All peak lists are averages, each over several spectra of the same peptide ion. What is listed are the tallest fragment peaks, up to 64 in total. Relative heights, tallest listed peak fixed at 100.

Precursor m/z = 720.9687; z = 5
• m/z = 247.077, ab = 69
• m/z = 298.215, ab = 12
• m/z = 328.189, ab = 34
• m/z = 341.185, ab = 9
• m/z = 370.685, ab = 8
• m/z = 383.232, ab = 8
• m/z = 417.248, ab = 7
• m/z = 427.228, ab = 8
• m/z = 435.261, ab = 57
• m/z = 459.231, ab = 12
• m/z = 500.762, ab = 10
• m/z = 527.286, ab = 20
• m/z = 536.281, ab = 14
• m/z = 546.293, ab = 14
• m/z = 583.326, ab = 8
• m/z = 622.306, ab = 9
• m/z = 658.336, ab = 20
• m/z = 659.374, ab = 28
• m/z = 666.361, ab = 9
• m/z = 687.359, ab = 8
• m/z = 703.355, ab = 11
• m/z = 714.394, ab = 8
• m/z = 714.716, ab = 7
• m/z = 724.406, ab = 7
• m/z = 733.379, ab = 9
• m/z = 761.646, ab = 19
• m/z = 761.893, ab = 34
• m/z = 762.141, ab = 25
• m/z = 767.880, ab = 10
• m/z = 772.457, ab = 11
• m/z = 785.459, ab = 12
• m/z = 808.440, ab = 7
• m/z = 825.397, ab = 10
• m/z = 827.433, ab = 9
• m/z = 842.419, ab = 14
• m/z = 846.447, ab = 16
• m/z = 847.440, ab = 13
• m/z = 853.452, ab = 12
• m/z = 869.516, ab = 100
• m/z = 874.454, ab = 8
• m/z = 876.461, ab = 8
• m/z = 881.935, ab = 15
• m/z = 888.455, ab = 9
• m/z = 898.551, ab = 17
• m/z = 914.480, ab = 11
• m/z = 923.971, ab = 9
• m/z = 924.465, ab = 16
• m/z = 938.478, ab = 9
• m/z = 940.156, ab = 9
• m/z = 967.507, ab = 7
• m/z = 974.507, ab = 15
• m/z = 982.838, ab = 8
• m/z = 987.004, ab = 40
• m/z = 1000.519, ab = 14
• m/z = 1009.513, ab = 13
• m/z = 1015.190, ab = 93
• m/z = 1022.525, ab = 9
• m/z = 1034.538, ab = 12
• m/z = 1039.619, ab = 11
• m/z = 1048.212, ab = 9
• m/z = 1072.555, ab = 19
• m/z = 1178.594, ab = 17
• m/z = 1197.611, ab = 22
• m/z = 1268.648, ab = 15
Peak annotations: {"b3": 328.189, "b4": 459.231, "y17^3+": 658.336, "y12^2+": 703.355, "y13^2+": 767.880, "y14^2+": 825.397, "y15^2+": 881.935, "y16^2+": 938.478, "y25^3+": 982.838, "y17^2+": 987.004, "y26^3+": 1015.190, "y18^2+": 1022.525, "y9": 1034.538, "y27^3+": 1048.212, "y10": 1197.611, "y11": 1268.648}
Leading candidate: LVDMVPEELRDIFAPLIDEHAYSDEEKSLVK - 90%
Calculated mass: 3599.8069 Da
Intensity explained: 30%
Cleavages seen: 14 of 30
From protein: 5'-deoxynucleotidase YfbR (yfbR, P76491)

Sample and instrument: Sample: Escherichia coli. Spectra were acquired by HCD fragmentation.